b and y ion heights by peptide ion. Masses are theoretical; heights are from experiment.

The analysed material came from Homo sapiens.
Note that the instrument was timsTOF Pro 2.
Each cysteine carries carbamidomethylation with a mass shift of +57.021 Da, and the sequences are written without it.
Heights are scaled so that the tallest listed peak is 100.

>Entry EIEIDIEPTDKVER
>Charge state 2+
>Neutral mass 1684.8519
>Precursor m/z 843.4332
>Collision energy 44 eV
mass	I(rel)	assignment
1443.733	39	y12
1314.690	19	y11
1201.606	36	y10
1086.579	64	y9
973.495	51	y8
844.452	100	y7
842.414	23	b7
747.400	41	y6
713.372	4	b6
600.288	73	b5
531.325	64	y4
485.261	44	b4
403.230	60	y3
372.177	58	b3
243.134	49	b2

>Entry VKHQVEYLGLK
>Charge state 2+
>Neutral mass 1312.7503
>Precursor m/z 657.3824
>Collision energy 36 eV
mass	I(rel)	assignment
1054.568	11	b9
949.535	52	y8
884.462	9	b7
821.477	99	y7
722.408	100	y6

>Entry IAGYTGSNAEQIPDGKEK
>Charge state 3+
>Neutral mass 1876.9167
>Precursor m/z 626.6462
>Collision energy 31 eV
mass	I(rel)	assignment
1417.659	31	b14
1302.632	55	b13
847.405	73	y16 2+
801.892	72	b16 2+
686.839	72	y13 2+
658.328	100	y12 2+
522.272	8	y9 2+
461.272	91	y4

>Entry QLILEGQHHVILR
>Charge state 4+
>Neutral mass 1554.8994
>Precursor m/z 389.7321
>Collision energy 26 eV
mass	I(rel)	assignment
782.441	23	b7
774.473	21	y6
637.414	100	y5
601.344	47	y10 2+
544.802	68	y9 2+
500.355	47	y4
480.280	74	y8 2+
401.287	70	y3
288.203	54	y2

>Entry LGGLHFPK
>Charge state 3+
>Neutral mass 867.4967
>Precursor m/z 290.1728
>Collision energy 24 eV
mass	I(rel)	assignment
698.398	17	y6
528.293	31	y4
478.277	41	b5
391.234	56	y3
264.650	100	y4 2+
244.166	34	y2

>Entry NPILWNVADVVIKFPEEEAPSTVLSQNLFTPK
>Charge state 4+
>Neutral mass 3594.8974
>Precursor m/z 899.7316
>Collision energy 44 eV
mass	I(rel)	assignment
1609.910	35	b14
1431.784	14	y13
1429.763	33	y26 2+
1334.747	30	b12
1334.731	38	y12
1275.168	45	b23 2+
1225.634	23	b22 2+
1221.663	19	b11
1188.128	38	y21 2+
1146.652	16	y10
1122.594	41	b10
1083.068	64	b19 2+
1047.583	41	y9
1047.549	52	b18 2+
1023.526	83	b9
945.478	27	y17 2+
934.499	72	y8
908.499	48	b8
847.467	36	y7
837.462	35	b7
805.459	25	b14 2+
738.393	65	b6
719.409	73	y6
716.396	63	y13 2+
624.353	67	y11 2+
624.350	86	b5
605.366	32	y5
524.295	12	y9 2+
492.282	76	y4
438.271	56	b4
345.213	61	y3
325.187	61	b3
244.166	100	y2

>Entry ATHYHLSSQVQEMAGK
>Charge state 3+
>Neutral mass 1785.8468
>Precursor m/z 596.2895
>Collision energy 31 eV
mass	I(rel)	assignment
1025.480	14	b9
977.472	45	y9
897.421	32	b8
890.440	6	y8
762.381	22	y7
723.357	22	b6
663.313	33	y6
626.807	98	b11 2+
610.273	47	b5
473.214	50	b4
405.698	100	b7 2+

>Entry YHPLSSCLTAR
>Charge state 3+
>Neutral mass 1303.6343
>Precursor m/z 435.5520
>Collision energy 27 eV
mass	I(rel)	assignment
845.361	21	b7
794.383	29	y7
707.350	36	y6
685.330	22	b6
620.318	28	y5
598.298	35	b5
511.266	40	b4
460.288	46	y4
398.182	48	b3
347.204	47	y3
301.130	100	b2
299.653	57	b5 2+
246.156	48	y2

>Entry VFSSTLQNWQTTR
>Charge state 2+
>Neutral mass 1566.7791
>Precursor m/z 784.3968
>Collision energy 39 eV
mass	I(rel)	assignment
1321.650	49	y11
1292.627	29	b11
1234.617	30	y10
1147.585	44	y9
1063.521	13	b9
1046.538	20	y8
933.454	96	y7
877.441	26	b8
805.395	100	y6
691.352	30	y5
635.340	13	b6
522.256	18	b5
505.273	33	y4
421.208	22	b4
377.214	15	y3
334.176	63	b3
276.167	40	y2

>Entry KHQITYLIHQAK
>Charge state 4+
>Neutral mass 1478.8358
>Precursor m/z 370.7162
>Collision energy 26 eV
mass	I(rel)	assignment
872.499	30	y7
709.436	100	y6
608.352	22	b5
596.352	43	y5
507.304	48	b4
483.267	90	y4
436.753	63	y7 2+
346.208	37	y3

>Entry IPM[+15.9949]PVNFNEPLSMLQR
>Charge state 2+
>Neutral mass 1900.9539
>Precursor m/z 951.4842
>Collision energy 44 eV
mass	I(rel)	assignment
1544.789	35	y13
1348.668	28	y11
1234.625	42	y10
1087.556	63	y9
1058.498	23	b9
973.514	21	y8
844.471	75	y7
815.412	74	b7
634.334	100	y5
554.301	54	b5
416.262	19	y3
358.180	20	b3